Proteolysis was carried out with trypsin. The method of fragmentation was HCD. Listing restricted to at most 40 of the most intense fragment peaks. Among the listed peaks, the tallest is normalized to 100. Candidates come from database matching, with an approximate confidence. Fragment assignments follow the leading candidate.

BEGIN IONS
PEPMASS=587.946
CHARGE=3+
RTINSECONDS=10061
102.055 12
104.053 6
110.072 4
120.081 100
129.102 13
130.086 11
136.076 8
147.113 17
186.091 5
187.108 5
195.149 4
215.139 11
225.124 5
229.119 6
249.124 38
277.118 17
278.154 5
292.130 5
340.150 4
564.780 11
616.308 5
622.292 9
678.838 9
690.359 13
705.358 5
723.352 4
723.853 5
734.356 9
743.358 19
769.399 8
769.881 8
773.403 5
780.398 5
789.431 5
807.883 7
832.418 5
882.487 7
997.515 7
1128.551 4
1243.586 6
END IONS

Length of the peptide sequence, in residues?
Its length is 14 residues.

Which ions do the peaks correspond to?
120.081  imm F
249.124  a2
743.358  y12^2
277.118  b2
147.113  y1
129.102  y1-H2O
102.055  imm E
564.780  y9^2
130.086  y1-NH3
678.838  y11^2
622.292  y10^2
734.356  y12-H2O^2
769.399  y6
882.487  y7
997.515  y8
807.883  y13^2
1243.586  y10
104.053  imm M
229.119  int(LN[Deamidated])
278.154  y2
1128.551  y9

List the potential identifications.
FEELN[Deamidated]MDLFRSTMK [99%]

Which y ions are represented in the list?
y1, y2, y6, y7, y8, y9, y10, y11, y12 and y13.

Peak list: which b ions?
b2.